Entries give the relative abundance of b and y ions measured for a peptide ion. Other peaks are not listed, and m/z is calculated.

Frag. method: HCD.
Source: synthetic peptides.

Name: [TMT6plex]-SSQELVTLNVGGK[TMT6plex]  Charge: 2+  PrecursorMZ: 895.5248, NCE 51
317.202: 710 "b1"
404.234: 600 "b2"
433.297: 100 "y2"
490.319: 190 "y3"
532.293: 700 "b3"
589.387: 60 "y4"
661.335: 1000 "b4"
703.430: 30 "y5"
774.419: 280 "b5"
873.488: 60 "b6"

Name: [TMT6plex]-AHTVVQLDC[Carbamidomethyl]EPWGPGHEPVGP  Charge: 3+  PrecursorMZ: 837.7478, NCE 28
116.071: 230 "y1"
173.092: 560 "y2"
270.161: 90 "b3^2"
272.160: 20 "y3"
301.207: 30 "b1"
319.695: 240 "b4^2"
369.229: 360 "b5^2"
423.709: 20 "y9^2"
433.258: 1000 "b6^2"
438.266: 90 "b2"
489.800: 300 "b7^2"
498.256: 40 "y5"
516.749: 10 "y10^2"
539.314: 130 "b3"
547.314: 650 "b8^2"
565.275: 410 "y11^2"
627.329: 240 "b9^2"
635.315: 40 "y6"
638.382: 390 "b4"
691.850: 560 "b10^2"
709.812: 20 "y13^2"
737.451: 420 "b5"
740.377: 160 "b11^2"
789.389: 260 "y8"
833.416: 80 "b12^2"
846.410: 380 "y9"
861.927: 160 "b13^2"
865.509: 260 "b6"
938.964: 10 "b15^2"
978.593: 110 "b7"
1007.494: 70 "b16^2"
1032.490: 80 "y10"
1072.015: 260 "b17^2"
1093.620: 180 "b8"
1120.541: 50 "b18^2"
1129.542: 550 "y11"
1170.076: 350 "b19^2"
1198.586: 120 "b20^2"
1253.651: 30 "b9"
1258.585: 40 "y12"
1382.694: 300 "b10"
1418.616: 70 "y13"
1533.643: 60 "y14"
1646.727: 20 "y15"

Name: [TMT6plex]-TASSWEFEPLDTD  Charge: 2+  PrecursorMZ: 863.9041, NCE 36
235.092: 140 "y2"
331.218: 90 "b1"
350.119: 60 "y3"
402.255: 120 "b2"
489.287: 170 "b3"
560.256: 440 "y5"
576.319: 370 "b4"
762.398: 290 "b5"
891.441: 1000 "b6"
1038.509: 450 "b7"
1167.552: 530 "b8"

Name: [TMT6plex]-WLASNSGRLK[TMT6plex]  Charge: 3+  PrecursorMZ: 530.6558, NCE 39
323.234: 10 "y3^2"
351.745: 20 "y4^2"
376.276: 280 "y1"
395.261: 20 "y5^2"
416.250: 150 "b1"
452.282: 20 "y6^2"
489.360: 230 "y2"
495.798: 30 "y7^2"
529.334: 130 "b2"
531.317: 1000 "y8^2"
551.304: 80 "b8^2"
587.859: 210 "y9^2"
600.371: 120 "b3"
607.846: 10 "b9^2"
687.403: 80 "b4"
801.446: 50 "b5"
888.478: 10 "b6"
945.499: 20 "b7"
990.589: 20 "y7"
1061.626: 30 "y8"
1174.711: 20 "y9"

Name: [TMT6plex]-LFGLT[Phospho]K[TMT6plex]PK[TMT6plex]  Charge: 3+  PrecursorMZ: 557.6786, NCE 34
343.254: 350 "b1"
376.276: 170 "y1"
415.797: 1000 "y3^2"
473.328: 570 "y2"
490.323: 140 "b2"
547.344: 90 "b3"
591.357: 60 "y6^2"
599.854: 90 "b6^2"
660.428: 120 "b4"
664.891: 100 "y7^2"

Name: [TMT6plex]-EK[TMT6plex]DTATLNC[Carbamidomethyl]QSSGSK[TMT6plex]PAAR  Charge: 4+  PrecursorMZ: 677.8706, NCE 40
175.119: 460 "y1"
246.156: 70 "y2"
358.739: 60 "b2^2"
359.213: 100 "b1"
386.256: 40 "y5^2"
414.246: 380 "y4"
416.252: 1000 "b3^2"
429.772: 30 "y6^2"
458.282: 70 "y7^2"
466.776: 170 "b4^2"
501.798: 80 "y8^2"
502.295: 390 "b5^2"
545.314: 150 "y9^2"
552.819: 550 "b6^2"
609.361: 380 "b7^2"
666.382: 400 "b8^2"
689.359: 160 "y11^2"
746.380: 220 "y12^2"
765.745: 50 "b15^3"
802.922: 110 "y13^2"
810.427: 70 "b10^2"
845.454: 240 "b18^3"
853.446: 120 "y14^2"
853.943: 100 "b11^2"
858.536: 40 "y6"
888.965: 50 "y15^2"
915.557: 110 "y7"
939.489: 210 "y16^2"
1002.589: 120 "y8"
1003.582: 140 "b5"
1089.621: 170 "y9"
1104.630: 80 "b6"
1217.680: 130 "y10"
1377.711: 80 "y11"
1491.754: 50 "y12"
1706.878: 30 "b11"

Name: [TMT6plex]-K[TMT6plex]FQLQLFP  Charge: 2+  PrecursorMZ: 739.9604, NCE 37
116.071: 70 "y1"
263.139: 60 "y2"
488.323: 180 "b4^2"
552.352: 1000 "b5^2"
587.428: 30 "b1"
608.895: 310 "b6^2"
682.429: 40 "b7^2"
734.497: 10 "b2"
862.555: 40 "b3"
975.639: 40 "b4"
1103.698: 60 "b5"
1216.782: 10 "b6"

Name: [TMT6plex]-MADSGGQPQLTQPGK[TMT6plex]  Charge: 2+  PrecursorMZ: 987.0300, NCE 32
361.211: 110 "b1"
376.276: 110 "y1"
432.248: 80 "b2"
433.297: 30 "y2"
530.350: 1000 "y3"
547.275: 380 "b3"
549.329: 20 "y8^2"
634.307: 70 "b4"
658.409: 120 "y4"
691.328: 60 "b5"
748.350: 110 "b6"
759.456: 170 "y5"
872.540: 90 "y6"
876.408: 590 "b7"
973.461: 20 "b8"
1000.599: 20 "y7"
1097.652: 340 "y8"
1101.520: 110 "b9"
1214.604: 100 "b10"
1225.710: 10 "y9"
1282.732: 20 "y10"
1315.651: 80 "b11"
1339.753: 30 "y11"
1426.785: 100 "y12"
1443.710: 140 "b12"
1541.812: 20 "y13"
1612.849: 20 "y14"

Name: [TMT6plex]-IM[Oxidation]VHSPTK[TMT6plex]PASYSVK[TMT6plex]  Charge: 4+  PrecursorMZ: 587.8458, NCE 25
363.223: 10 "y4^2"
363.712: 310 "b4^2"
376.276: 90 "y1"
407.228: 550 "b5^2"
456.941: 80 "b8^3"
475.344: 50 "y2"
490.290: 20 "b2"
490.784: 40 "y7^2"
512.645: 180 "y10^3"
512.971: 130 "b10^3"
541.655: 80 "y11^3"
541.981: 90 "b11^3"
562.376: 100 "y3"
587.342: 240 "y12^3"
589.358: 70 "b3"
596.336: 60 "b12^3"
625.346: 60 "b13^3"
658.369: 30 "b14^3"
684.907: 40 "b8^2"
719.937: 40 "y9^2"
725.440: 40 "y4"
726.417: 70 "b4"
768.464: 1000 "y10^2"
768.952: 720 "b10^2"
811.980: 370 "y11^2"
812.472: 320 "y5"
813.449: 100 "b5"
880.509: 10 "y12^2"
894.000: 10 "b12^2"
980.561: 60 "y7"

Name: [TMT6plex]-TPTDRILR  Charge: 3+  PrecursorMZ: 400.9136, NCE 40
175.119: 970 "y1"
279.198: 410 "y4^2"
288.203: 330 "y2"
331.218: 1000 "b1"
336.711: 40 "y5^2"
387.235: 50 "y6^2"
400.727: 250 "b5^2"
401.287: 300 "y3"
435.761: 290 "y7^2"
529.318: 80 "b3"
557.388: 30 "y4"
644.345: 150 "b4"

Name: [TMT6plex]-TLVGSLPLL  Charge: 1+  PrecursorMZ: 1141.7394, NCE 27
331.218: 110 "b1"
342.239: 130 "y3"
444.302: 200 "b2"
455.323: 30 "y4"
543.370: 380 "b3"
600.392: 120 "b4"
687.424: 530 "b5"
800.508: 1000 "b6"
897.561: 130 "b7"
1010.645: 130 "b8"